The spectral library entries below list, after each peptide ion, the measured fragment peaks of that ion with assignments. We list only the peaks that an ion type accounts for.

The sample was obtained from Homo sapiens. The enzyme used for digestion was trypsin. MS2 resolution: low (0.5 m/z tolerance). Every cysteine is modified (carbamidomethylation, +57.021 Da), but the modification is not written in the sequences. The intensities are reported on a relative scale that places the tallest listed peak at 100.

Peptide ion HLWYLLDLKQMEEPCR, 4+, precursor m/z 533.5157
159.1 23 W immonium
175.1 30 y1
216.6 19 y3²⁺
223.1 24 a2
251.1 57 b2
419.1 21 b3-H2O
432.2 100 y3
433.2 33 y3+i
437.2 26 b3
539.2 35 y8²⁺
561.2 37 y4
562.1 18 y4+i
572.2 20 a4
600.2 84 b4
601.2 42 b4+i
653.2 35 y10²⁺
685.3 21 a5
690.2 33 y5
710.1 29 y11²⁺
713.3 62 b5
714.3 35 b5+i
821.3 36 y6
822.3 21 y6+i
949.3 41 y7
950.3 21 y7+i
Posterior probability: 0.99